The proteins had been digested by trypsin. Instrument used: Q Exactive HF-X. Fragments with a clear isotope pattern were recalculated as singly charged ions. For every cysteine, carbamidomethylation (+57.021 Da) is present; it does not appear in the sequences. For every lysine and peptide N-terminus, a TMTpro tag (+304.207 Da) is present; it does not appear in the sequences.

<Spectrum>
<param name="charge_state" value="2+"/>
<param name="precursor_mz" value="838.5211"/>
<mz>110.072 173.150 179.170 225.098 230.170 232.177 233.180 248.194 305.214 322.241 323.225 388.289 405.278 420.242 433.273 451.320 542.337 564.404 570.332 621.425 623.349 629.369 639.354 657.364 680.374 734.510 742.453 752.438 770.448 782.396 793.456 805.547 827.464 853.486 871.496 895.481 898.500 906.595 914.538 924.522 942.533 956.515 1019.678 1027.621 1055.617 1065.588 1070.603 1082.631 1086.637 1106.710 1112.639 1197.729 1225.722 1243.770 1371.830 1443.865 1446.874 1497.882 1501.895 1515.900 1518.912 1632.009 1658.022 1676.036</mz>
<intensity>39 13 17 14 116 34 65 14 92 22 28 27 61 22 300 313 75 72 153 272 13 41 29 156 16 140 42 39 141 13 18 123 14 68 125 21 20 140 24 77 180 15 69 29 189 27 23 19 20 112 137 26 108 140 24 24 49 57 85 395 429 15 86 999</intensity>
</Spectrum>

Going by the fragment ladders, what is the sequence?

From precursor m/z 838.5211 and charge 2+, the neutral mass comes to 1675.028 Da.

y series (read from the C-terminus; start 19.018, water plus a proton):
y1 451.320: +432.302 = K(+304.21)
y2 564.404: +113.084 = L/I
y3 621.425: +57.021 = G
y4 734.510: +113.085 = L/I
y5 805.547: +71.037 = A
y6 906.595: +101.048 = T
y7 1019.678: +113.083 = L/I
y8 1106.710: +87.032 = S
y9 1243.770: +137.060 = H
The last y ion falls 432.26 short of MH+, which corresponds to Q with the terminal +304.21

Beginning at a proton (1.007), read the b ions from the N-terminus:
b1 433.273: +432.266 = Q with the terminal +304.21
b2 570.332: +137.059 = H
b3 657.364: +87.032 = S
b4 770.448: +113.084 = L/I
b5 871.496: +101.048 = T
b6 942.533: +71.037 = A
b7 1055.617: +113.084 = L/I
b8 1112.639: +57.022 = G
b9 1225.722: +113.083 = L/I
MH+ less water exceeds the last b ion by 432.30, corresponding to K(+304.21)

The assignment is QHSLTALGIK, and calculation gives its mass as 1675.028 Da. The masses do not tell L from I, so that choice is not read from the ladders.

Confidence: high
Labelled peaks:
451.320 → y_1
564.404 → y_2
621.425 → y_3
734.510 → y_4
805.547 → y_5
906.595 → y_6
1019.678 → y_7
1106.710 → y_8
1243.770 → y_9
433.273 → b_1
570.332 → b_2
657.364 → b_3
770.448 → b_4
871.496 → b_5
942.533 → b_6
1055.617 → b_7
1112.639 → b_8
1225.722 → b_9
639.354 → b_3-H2O
752.438 → b_4-H2O
853.486 → b_5-H2O
924.522 → b_6-H2O
405.278 → a_1
542.337 → a_2
629.369 → a_3
742.453 → a_4
914.538 → a_6
1027.621 → a_7
1197.729 → a_9
1676.036 → precursor
225.098 → int(HS)
110.072 → H immonium
305.214 → cleaved tag